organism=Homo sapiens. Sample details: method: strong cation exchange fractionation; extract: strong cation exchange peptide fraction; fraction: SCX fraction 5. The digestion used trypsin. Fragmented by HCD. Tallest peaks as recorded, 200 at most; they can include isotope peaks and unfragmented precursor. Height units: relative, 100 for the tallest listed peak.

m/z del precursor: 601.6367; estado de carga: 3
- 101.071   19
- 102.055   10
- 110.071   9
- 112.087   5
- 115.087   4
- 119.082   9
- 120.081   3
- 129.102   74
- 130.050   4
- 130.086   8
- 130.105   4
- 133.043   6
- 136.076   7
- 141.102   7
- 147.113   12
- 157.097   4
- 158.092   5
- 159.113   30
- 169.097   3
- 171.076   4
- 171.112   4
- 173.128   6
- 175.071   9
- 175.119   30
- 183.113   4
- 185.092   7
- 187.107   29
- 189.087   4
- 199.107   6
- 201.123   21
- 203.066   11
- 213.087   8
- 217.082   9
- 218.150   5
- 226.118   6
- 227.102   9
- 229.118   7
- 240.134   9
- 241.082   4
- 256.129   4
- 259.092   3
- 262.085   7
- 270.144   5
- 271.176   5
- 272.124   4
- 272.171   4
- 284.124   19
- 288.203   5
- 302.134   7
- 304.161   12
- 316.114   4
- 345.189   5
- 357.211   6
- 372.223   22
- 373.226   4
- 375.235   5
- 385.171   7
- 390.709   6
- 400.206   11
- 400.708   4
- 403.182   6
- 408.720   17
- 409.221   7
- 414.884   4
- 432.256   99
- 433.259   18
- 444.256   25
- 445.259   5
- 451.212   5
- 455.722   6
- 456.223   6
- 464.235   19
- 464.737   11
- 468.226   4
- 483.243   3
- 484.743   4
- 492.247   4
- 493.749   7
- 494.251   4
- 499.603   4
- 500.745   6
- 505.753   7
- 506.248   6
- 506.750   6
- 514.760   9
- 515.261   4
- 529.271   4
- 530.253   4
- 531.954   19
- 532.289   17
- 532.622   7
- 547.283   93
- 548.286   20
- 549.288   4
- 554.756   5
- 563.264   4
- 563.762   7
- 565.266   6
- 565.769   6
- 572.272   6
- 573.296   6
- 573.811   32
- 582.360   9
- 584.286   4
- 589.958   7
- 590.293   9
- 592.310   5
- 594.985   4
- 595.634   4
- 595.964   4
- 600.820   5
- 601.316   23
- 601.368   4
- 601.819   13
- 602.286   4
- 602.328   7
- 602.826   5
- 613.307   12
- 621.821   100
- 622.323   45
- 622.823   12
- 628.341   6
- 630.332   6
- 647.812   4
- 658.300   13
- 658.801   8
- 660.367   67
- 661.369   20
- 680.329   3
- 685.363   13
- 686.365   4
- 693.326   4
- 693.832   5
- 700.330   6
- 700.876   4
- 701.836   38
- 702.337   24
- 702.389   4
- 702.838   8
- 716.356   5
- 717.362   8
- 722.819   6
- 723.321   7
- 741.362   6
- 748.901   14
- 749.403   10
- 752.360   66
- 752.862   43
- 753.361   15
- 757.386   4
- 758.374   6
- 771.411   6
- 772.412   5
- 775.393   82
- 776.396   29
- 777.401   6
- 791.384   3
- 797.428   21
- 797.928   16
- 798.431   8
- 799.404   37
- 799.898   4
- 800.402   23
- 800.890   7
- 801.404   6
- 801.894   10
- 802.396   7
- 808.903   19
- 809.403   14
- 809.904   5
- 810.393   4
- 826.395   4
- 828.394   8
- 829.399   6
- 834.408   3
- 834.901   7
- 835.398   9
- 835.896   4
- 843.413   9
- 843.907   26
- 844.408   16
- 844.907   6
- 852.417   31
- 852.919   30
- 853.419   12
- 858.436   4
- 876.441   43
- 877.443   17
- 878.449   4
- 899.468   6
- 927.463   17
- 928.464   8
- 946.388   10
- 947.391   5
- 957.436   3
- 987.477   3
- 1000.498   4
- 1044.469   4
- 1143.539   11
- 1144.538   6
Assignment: VSTRPSGNQTDLDGSLR
ID confidence: 99%
PTMs: none
Precursor error: -2.0 ppm
Cleavages seen: 15 of 16
Precursor neutral mass: 1801.888 Da
Order taken from the database: P5-S6
Fragment ions:
101.071 Imm-Q
112.087 Imm-R-17
157.097 int. PS-28
158.092 y1-17
159.113 a2
169.097 b2-18
171.076 int. ST-18
173.128 int. SL-28
175.119 y1
183.113 int. SL-18
185.092 int. PS
187.107 b2
189.087 int. ST
201.123 int. SL
217.082 int. TD
229.118 int. DL
270.144 b3-18
271.176 y2-17
288.203 y2
345.189 int. STR
375.235 y3
400.206 b8^2
400.708 b8^2 iso1
432.256 y4
433.259 y4 iso1
444.256 b4
445.259 b4 iso1
455.722 b9-17^2
456.223 b9-17^2 iso1
464.235 b9^2
464.737 b9^2 iso1
493.749 y9-18^2
494.251 y9-18^2 iso1
505.753 b10-18^2
506.248 b10-17^2
506.750 b10-17^2 iso1
514.760 b10^2
515.261 b10^2 iso1
529.271 y5-18
530.253 y5-17
547.283 y5
548.286 y5 iso1
549.288 y5 iso2
563.264 b11-18^2
563.762 b11-17^2
572.272 b11^2
595.634 parent-18^3
595.964 parent-18^3 iso1
628.341 b6
660.367 y6
661.369 y6 iso1
680.329 y13^2
685.363 b7
686.365 b7 iso1
757.386 y7-18
758.374 y14^2
771.411 a8
772.412 a8 iso1
775.393 y7
776.396 y7 iso1
777.401 y7 iso2
799.404 b8
800.402 b8 iso1
801.404 b8 iso2
808.903 y15^2
809.403 y15^2 iso1
809.904 y15^2 iso2
843.413 y16-18^2
843.907 y16-17^2
844.408 y16-17^2 iso1
844.907 y16-17^2 iso2
852.417 y16^2
852.919 y16^2 iso1
853.419 y16^2 iso2
858.436 y8-18
876.441 y8
877.443 y8 iso1
878.449 y8 iso2
899.468 a9
927.463 b9
928.464 b9 iso1
987.477 y9-17
1143.539 b11
1144.538 b11 iso1